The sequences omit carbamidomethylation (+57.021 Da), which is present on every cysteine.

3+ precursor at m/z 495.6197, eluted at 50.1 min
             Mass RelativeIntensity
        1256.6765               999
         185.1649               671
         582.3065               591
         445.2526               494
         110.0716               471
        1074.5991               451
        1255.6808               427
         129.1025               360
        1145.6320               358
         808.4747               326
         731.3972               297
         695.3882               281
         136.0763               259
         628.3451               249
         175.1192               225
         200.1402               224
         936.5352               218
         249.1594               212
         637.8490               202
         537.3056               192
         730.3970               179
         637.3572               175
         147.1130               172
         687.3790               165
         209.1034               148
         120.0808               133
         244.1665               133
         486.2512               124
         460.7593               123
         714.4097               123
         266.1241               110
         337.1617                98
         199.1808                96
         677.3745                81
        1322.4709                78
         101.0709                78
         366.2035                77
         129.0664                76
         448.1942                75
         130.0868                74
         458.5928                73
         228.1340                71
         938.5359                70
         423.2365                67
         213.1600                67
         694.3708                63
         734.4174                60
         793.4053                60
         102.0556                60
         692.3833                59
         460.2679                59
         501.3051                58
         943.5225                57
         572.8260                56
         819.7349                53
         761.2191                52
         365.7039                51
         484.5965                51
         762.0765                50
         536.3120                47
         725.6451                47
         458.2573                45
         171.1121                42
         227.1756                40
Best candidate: IVQAHQLLHGGGVR
Certainty: 0.99
Alternatives: none found
Error: +0.1 ppm; Explained intensity: 41%; Neutral mass: 1483.837 Da; Order not fixed by the main ion series: I1-V2, G10-V13
Peaks accounted for: {"175.1192": "y(1)", "445.2526": "y(5)", "582.3065": "y(6)", "695.3882": "y(7)", "808.4747": "y(8)", "936.5352": "y(9)", "537.3056": "y(10)++", "572.8260": "y(11)++", "213.1600": "b(2)", "677.3745": "b(6)", "460.2679": "y(9)-NH3++", "1255.6808": "y(12)-NH3", "628.3451": "y(12)-NH3++", "185.1649": "a(2)", "337.1617": "int(QAH)", "101.0709": "immonium Q", "110.0716": "immonium H"}

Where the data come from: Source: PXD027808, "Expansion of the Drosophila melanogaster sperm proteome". Organism of origin: Drosophila melanogaster. Proteolysis was carried out with trypsin. The experiment used Q Exactive as its mass spectrometer.